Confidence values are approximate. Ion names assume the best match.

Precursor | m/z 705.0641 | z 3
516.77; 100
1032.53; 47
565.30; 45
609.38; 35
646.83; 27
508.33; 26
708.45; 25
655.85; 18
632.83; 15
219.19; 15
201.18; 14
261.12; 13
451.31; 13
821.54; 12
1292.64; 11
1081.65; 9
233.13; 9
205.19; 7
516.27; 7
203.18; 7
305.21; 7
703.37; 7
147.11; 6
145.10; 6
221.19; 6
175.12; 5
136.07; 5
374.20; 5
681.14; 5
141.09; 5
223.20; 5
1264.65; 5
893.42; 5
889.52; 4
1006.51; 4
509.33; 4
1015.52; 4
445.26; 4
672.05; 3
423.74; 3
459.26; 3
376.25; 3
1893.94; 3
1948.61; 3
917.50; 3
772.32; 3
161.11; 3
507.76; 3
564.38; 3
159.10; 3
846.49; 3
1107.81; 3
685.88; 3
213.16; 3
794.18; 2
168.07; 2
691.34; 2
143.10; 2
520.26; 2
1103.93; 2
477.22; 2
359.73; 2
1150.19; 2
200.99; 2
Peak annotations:
| m/z | ion |
|---|---|
| 451.31 | y1 |
| 508.33 | y2 |
| 609.38 | y3 |
| 708.45 | y4 |
| 821.54 | y5 |
| 1081.65 | y7 |
| 423.74 | b5++ |
| 917.50 | b6 |
| 459.26 | b6++ |
| 1032.53 | b7 |
| 516.77 | b7++ |
| 565.30 | b8++ |
| 1292.64 | b9 |
| 646.83 | b9++ |
| 703.37 | b10++ |
| 1015.52 | b7-NH3 |
| 507.76 | b7-H2O++ |
| 889.52 | a6 |
| 1264.65 | a9 |
| 213.16 | internal IV |
| 233.13 | internal PY-CO |
| 261.12 | internal PY |
| 136.07 | immonium Y |
| 305.21 | whole tag |
Hits:
  (itraq8)-RPSSNADPYIVTGK(itraq8)	99%
Mods: an iTRAQ 8-plex tag on the N-terminus and an iTRAQ 8-plex tag on K14; Elemental formula: C79[13C]14H153N25[15N]2O28; Calculated monoisotopic mass: 2112.1789 Da; Precursor error: -4.0 ppm; Cleavages seen: 9 of 13; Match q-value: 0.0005; From protein: Glutamine synthetase (PTTT1_LOCUS15412, A0A8J9X178); Location: 294-307; Taxon: Phaeodactylum tricornutum; Order not fixed by the main ion series: R1-N5

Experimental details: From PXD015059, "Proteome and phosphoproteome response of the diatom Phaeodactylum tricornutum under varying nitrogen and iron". The analysed material came from Phaeodactylum tricornutum. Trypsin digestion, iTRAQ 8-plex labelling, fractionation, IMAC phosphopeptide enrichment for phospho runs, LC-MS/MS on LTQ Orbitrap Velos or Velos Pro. The sample: material: cells. The digest was prepared with trypsin. The spectra were recorded on LTQ Orbitrap Velos.